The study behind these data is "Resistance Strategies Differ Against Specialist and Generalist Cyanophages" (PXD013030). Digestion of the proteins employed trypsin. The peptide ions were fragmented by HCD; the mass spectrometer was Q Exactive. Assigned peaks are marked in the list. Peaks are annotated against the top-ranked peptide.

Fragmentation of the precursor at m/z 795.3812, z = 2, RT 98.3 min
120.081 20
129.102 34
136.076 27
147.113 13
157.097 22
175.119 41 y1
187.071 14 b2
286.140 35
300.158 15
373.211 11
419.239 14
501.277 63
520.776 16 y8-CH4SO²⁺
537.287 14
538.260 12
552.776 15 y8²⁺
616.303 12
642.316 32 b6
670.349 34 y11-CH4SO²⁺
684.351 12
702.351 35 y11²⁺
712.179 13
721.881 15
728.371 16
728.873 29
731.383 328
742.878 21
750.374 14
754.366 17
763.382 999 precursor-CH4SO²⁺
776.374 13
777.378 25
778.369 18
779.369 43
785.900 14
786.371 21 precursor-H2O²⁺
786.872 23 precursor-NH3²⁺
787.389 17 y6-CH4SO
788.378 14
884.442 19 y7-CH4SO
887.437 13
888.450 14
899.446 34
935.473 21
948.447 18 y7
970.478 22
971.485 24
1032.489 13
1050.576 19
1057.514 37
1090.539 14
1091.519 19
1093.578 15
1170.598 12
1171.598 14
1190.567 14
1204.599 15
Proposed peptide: GEAVERPPVWM[+15.9949]M[+15.9949]R
Estimated confidence: fairly confident, 90%
Elemental formula: C68H108N20O20S2 | Precursor error: -0.7 ppm | Cleavages seen: 4 of 12 | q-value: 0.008 | Order taken from the database: G1-E2, A3-E5, P7-M12